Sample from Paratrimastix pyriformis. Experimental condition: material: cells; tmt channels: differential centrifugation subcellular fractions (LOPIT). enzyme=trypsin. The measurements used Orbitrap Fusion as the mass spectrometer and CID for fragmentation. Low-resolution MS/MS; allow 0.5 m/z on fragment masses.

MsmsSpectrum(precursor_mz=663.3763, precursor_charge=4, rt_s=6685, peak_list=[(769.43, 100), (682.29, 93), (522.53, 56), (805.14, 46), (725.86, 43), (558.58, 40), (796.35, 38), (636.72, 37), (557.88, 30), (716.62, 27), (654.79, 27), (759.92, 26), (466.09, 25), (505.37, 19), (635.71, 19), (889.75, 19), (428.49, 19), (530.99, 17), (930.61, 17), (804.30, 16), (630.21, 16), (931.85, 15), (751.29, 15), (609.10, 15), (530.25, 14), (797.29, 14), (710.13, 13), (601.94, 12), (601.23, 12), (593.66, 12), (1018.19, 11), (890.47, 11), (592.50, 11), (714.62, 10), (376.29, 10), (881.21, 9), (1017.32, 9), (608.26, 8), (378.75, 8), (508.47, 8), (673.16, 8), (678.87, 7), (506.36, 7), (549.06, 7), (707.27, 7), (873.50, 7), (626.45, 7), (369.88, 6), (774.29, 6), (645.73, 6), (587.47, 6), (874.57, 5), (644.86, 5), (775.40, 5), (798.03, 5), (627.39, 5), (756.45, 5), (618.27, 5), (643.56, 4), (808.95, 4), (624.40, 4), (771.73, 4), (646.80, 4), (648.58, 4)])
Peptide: [TMT6plex]-ITQTTVGIASSFRPQTDLEK[TMT6plex]
Chance of being right: 99%
PTMs: a TMT 6/10/11-plex tag on the N-terminus and a TMT 6/10/11-plex tag on K20 | Cleavages seen: 9 of 19 | Source protein: Small-subunit processome (PAPYR_8964, A0ABQ8UCZ9) | Organism: Paratrimastix pyriformis | Observed mass: 2649.476 Da
Matched peaks:
- 376.29: y1
- 505.37: y2
- 618.27: y3
- 725.86: y10^2+
- 804.30: y12^2+
- 889.75: y14^2+
- 593.66: y14^3+
- 873.50: b6
- 930.61: b7
- 522.53: b8^2+
- 644.86: b11^2+
- 796.35: b13^2+
- 1017.32: b17^2+
- 756.45: b5-H2O
- 592.50: b10-H2O^2+
- 601.23: b10^2+ or y3-NH3
- 506.36: y2 isotope